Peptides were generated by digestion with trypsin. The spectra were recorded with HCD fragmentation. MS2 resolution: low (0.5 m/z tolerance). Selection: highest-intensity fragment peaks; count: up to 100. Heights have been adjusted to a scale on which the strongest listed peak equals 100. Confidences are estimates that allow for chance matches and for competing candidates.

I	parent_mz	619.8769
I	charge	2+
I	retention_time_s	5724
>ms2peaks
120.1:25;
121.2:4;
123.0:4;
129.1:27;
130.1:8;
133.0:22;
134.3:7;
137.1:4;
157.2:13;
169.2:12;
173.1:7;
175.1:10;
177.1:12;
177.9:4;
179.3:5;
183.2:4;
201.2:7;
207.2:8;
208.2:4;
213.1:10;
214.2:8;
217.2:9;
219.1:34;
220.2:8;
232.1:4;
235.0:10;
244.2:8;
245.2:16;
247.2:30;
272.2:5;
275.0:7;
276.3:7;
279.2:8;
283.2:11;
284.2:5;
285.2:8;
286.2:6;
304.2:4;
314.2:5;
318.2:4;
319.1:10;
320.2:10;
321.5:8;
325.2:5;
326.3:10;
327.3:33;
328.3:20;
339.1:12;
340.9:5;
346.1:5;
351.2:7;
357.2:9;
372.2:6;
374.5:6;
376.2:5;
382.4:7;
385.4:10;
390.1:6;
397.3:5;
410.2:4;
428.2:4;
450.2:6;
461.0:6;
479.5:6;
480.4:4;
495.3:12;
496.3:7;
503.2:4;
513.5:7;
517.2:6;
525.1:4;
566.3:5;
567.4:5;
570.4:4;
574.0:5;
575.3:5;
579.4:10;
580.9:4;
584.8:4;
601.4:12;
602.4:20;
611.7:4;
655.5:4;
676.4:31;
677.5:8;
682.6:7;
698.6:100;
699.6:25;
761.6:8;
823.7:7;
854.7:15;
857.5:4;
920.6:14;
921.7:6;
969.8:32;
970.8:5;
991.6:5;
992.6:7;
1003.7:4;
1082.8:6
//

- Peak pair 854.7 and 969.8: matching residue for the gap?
  Spacing 115.1 -> aspartate (D), residue mass 115.0.

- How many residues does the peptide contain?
  Residue count: 12.

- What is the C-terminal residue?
  Arginine [R].

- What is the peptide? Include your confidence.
  GVLDGVPVLLTR
Confidence in the match: high, 99%

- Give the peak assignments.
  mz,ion
129.1,a2
157.2,b2
175.1,y1
357.2,a4
385.4,b4
601.4,y5
698.6,y6
699.6,y6 iso1
854.7,y8
969.8,y9
970.8,y9 iso1
1082.8,y10

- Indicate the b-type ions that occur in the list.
  b2 and b4.